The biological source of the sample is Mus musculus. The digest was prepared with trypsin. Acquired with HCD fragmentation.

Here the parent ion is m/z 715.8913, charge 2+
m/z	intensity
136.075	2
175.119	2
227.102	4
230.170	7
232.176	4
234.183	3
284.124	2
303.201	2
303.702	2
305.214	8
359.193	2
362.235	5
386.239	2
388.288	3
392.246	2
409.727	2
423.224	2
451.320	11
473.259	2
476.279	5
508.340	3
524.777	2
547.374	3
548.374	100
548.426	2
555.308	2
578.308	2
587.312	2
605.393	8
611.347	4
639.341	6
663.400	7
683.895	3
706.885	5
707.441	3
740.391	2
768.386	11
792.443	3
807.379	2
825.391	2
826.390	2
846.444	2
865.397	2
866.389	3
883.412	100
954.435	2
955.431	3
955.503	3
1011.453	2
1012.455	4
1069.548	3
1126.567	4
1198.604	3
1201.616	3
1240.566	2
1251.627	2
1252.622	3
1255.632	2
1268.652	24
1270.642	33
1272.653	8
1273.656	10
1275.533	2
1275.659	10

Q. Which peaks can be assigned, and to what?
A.
immonium Y 136.075
intact tag 305.214
b1 362.235
y1 451.320
b2 476.279
y2 548.374
a3 611.347
b3 639.341
y3 663.400
precursor-18^2 706.885
a4 740.391
b4 768.386
y4 792.443
b5-18 865.397
b5-17 866.389
b5 883.412
y5 955.503
y6 1069.548

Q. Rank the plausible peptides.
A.
1. [+304.2071]-GNYEDPK[+304.2071] (prob. 99%)

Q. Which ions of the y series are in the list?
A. y1, y2, y3, y4, y5 and y6.

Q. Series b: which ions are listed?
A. b1, b2, b3, b4 and b5.

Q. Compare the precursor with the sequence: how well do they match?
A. Theoretical m/z 715.8922; mass error -1.3 ppm.